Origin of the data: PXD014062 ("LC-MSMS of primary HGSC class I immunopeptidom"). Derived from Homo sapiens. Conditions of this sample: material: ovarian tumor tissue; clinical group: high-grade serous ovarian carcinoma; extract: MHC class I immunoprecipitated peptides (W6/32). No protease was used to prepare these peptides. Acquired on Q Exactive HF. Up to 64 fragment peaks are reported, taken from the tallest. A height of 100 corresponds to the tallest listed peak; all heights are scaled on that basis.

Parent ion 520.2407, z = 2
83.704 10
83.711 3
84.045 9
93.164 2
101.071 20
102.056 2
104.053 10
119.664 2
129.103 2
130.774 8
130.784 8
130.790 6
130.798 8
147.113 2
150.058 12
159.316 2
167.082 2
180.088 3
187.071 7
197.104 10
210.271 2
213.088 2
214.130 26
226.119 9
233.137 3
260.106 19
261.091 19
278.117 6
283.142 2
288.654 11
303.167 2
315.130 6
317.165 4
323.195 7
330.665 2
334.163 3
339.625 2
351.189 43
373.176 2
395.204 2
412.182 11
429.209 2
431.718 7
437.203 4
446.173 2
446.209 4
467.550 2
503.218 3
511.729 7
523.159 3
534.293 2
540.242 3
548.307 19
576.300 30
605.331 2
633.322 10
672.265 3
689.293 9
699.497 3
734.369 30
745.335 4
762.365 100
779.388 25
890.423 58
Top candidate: GRHPQGEQM
P(correct): 99%
Also possible: none
Chemical formula: C41H66N16O14S
Theoretical neutral mass: 1038.4665 Da
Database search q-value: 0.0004
Species: Homo sapiens
Precursor neutral mass: 1038.467 Da
Peaks accounted for:
* 84.045 = imm(E-H2O)
* 101.071 = imm(Q)
* 102.056 = imm(E)
* 104.053 = imm(M)
* 150.058 = y1
* 187.071 = int GE
* 197.104 = b2-NH3
* 214.130 = b2
* 226.119 = int PQ
* 260.106 = y2-H2O
* 261.091 = y2-NH3
* 278.117 = y2
* 283.142 = int PQG
* 288.654 = b5(2+)
* 315.130 = int QGE
* 317.165 = b6(2+)
* 323.195 = a3
* 334.163 = b3-NH3
* 351.189 = b3
* 373.176 = b7-NH3(2+)
* 412.182 = int PQGE
* 437.203 = b8-NH3(2+)
* 446.173 = y4-H2O
* 511.729 = p-NH3(2+)
* 540.242 = int PQGEQ
* 548.307 = a5
* 576.300 = b5
* 605.331 = a6
* 633.322 = b6
* 672.265 = y6-NH3
* 689.293 = y6
* 734.369 = a7
* 745.335 = b7-NH3
* 762.365 = b7
* 890.423 = b8